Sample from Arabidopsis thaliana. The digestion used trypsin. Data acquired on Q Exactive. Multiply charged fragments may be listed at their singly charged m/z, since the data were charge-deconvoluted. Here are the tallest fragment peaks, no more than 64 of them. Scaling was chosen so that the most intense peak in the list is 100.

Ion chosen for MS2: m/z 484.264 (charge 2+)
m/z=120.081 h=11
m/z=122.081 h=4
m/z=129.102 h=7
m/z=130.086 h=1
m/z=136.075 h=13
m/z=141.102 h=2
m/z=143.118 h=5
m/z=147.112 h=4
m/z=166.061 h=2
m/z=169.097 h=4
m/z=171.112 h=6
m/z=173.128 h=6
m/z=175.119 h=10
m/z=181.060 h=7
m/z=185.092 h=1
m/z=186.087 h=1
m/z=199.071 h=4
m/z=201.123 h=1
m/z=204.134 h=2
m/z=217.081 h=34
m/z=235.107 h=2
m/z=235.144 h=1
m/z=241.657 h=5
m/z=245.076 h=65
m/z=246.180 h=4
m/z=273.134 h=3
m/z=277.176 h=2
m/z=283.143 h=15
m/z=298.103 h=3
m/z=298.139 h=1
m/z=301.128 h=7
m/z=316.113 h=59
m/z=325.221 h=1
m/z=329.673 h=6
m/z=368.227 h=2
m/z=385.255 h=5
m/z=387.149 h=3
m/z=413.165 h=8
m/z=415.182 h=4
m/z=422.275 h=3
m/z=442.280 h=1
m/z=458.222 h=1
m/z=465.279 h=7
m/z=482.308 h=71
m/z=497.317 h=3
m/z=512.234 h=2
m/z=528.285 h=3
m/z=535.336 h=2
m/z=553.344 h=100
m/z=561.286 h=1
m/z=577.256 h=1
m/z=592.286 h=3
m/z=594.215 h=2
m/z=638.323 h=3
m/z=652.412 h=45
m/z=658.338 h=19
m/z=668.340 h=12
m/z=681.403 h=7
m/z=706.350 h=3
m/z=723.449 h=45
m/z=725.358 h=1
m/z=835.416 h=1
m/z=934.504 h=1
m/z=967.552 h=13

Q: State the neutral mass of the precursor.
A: 966.513 Da. Working: subtract the proton mass 1.00728 from the m/z, then multiply by 2.

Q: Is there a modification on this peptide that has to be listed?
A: Nope.

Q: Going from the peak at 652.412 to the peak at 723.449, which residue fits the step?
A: The peaks are 71.037 apart, matching alanine (A) with residue mass 71.037.

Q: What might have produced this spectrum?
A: DEAVAPPLR (0.99)

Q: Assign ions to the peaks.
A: 175.119 y1 +R, 385.255 y3 +PL, 482.308 y4 +P, 241.657 y4(2+), 553.344 y5 +A, 277.176 y5(2+), 652.412 y6 +V, 723.449 y7 +A, 245.076 b2 +DE, 316.113 b3 +A, 415.182 b4 +V, 368.227 y3-NH3, 465.279 y4-NH3, 298.103 b3-H2O, 217.081 a2, 141.102 internal-AP-CO, 143.118 internal-AV-CO, 169.097 internal-AP, 171.112 internal-AV

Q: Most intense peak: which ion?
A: It is y5 at m/z 553.344: the last 5 residues (APPLR), charge 1+.

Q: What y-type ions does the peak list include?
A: y1, y3, y4, y5, y6 and y7.